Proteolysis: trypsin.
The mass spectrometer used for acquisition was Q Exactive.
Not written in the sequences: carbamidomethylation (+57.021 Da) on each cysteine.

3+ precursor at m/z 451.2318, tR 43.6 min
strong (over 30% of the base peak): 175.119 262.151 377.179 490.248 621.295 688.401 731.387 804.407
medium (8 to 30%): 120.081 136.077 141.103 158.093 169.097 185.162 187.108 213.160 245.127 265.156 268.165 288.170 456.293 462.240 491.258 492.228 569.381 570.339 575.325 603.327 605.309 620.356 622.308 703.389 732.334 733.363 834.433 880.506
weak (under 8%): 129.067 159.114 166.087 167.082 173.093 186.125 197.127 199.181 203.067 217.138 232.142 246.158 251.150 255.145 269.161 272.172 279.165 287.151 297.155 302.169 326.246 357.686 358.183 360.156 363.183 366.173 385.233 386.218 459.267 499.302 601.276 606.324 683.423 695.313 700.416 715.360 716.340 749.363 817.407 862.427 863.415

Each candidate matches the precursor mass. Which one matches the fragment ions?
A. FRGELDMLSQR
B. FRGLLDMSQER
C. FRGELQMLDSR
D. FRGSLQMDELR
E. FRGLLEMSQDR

Answer C: FRGELQMLDSR. Matched b and y fragment ions: 5 for A, 1 for B, 9 for C, 1 for D and 1 for E.

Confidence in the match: almost certain, 99%
Explained peaks:
| m/z | ion |
|---|---|
| 120.081 | Imm-F |
| 158.093 | y1-NH3 |
| 175.119 | y1 |
| 203.067 | internal DS |
| 245.127 | y2-NH3 |
| 262.151 | y2 |
| 287.151 | b2-NH3 |
| 302.169 | b5++ |
| 357.686 | b6-NH3++ |
| 360.156 | y3-NH3 |
| 377.179 | y3 |
| 490.248 | b4 |
| 603.327 | b5 |
| 703.389 | a6 |
| 731.387 | b6 |
| 732.334 | y6-NH3 |
| 749.363 | y6 |
| 834.433 | a7 |
| 862.427 | b7 |